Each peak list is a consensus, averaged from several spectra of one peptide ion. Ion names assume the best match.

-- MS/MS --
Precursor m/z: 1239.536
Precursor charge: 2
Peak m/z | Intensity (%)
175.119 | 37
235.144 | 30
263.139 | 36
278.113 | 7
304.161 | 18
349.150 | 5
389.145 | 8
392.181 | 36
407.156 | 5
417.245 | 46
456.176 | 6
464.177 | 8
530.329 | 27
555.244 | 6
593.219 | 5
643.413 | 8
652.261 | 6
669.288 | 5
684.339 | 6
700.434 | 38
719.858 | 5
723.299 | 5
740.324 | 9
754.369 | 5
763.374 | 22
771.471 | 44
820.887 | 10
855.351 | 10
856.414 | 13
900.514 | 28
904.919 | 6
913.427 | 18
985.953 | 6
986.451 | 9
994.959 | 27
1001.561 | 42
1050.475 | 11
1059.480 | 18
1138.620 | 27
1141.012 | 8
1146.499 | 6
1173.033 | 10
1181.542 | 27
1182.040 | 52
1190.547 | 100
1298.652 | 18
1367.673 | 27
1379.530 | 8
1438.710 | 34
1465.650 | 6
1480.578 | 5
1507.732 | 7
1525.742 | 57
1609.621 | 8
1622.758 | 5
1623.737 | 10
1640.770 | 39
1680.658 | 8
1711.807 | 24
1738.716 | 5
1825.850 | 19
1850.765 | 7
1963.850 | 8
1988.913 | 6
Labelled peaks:
y1: 175.119
y2: 304.161
y3: 417.245
y4: 530.329
y5: 643.413
y6: 700.434
y7: 771.471
y8: 900.514
y9: 1001.561
y10: 1138.620
y11: 1298.652
y12: 1465.650
b2: 263.139
b3: 392.181
b4: 555.244
b5: 669.288
b6: 740.324
b7: 855.351
y12-98: 1367.673
y12-98^2+: 684.339
y13-98: 1438.710
y13-98^2+: 719.858
y14-98: 1525.742
y14-98^2+: 763.374
y15-98: 1640.770
y15-98^2+: 820.887
y16-98: 1711.807
y16-98^2+: 856.414
y17-98: 1825.850
y17-98^2+: 913.427
y18-98: 1988.913
y18-98^2+: 994.959
y19-98^2+: 1059.480
y20-98^2+: 1141.012
b5-17: 652.261
b6-17: 723.299
b12-98: 1379.530
b13-98: 1480.578
b14-98: 1609.621
b15-98: 1680.658
b17-98: 1850.765
b18-98: 1963.850
a2: 235.144
precursor-98^2+: 1190.547
internal YN: 278.113
internal YNA: 349.150
internal EYN-18: 389.145
internal EYN: 407.156
internal YEY: 456.176
internal YNAD: 464.177
Best candidate: VYEYNADSAS(ph)C(cam)HTEAGLILER (confidence 99%)
PTMs: phosphorylation on S10 and carbamidomethylation on C11; Monoisotopic mass: 2477.0570 Da; Bond coverage: 18 of 20

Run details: The sample was obtained from Escherichia coli. How were the ions fragmented? By HCD.